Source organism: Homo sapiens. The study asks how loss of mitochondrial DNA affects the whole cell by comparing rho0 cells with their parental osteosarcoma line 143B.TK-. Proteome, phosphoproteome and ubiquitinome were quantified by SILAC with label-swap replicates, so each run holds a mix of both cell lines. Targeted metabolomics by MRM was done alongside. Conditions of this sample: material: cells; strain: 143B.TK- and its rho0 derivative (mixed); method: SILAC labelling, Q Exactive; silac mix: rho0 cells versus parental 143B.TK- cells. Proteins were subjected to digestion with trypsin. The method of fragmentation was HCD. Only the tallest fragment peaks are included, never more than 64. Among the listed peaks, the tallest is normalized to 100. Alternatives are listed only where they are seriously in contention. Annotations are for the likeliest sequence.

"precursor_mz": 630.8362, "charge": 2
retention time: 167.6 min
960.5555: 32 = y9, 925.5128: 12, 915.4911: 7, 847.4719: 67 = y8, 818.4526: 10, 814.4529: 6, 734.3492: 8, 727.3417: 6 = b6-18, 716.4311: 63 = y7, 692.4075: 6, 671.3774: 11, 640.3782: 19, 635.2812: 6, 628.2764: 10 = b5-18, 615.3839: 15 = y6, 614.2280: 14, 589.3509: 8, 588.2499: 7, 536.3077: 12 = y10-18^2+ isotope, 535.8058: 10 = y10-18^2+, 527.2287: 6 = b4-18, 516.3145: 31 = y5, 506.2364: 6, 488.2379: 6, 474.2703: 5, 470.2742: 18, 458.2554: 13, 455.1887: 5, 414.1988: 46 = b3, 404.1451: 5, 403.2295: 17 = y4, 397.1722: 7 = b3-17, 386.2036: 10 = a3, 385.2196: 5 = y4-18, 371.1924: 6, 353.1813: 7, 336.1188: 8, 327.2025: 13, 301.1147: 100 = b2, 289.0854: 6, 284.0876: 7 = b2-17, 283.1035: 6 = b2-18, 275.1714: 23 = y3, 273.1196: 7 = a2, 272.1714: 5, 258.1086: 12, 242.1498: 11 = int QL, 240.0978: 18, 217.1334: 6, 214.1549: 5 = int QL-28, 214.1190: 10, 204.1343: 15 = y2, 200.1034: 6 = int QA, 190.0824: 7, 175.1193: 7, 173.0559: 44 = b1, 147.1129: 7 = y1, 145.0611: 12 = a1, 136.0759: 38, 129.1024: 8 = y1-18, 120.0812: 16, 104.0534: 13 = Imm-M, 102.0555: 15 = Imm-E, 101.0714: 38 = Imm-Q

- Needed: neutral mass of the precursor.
  It comes to 1259.658 Da, via (m/z − 1.00728) × 2.

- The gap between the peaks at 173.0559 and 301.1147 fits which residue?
  A residue mass of 128.0586, that of glutamine (Q), matches the observed gap of 128.0588.

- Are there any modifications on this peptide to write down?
  Yes. To report: carbamylation on the N-terminus.

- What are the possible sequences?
  #1 (carb)-EQLMTVLQAGK	99%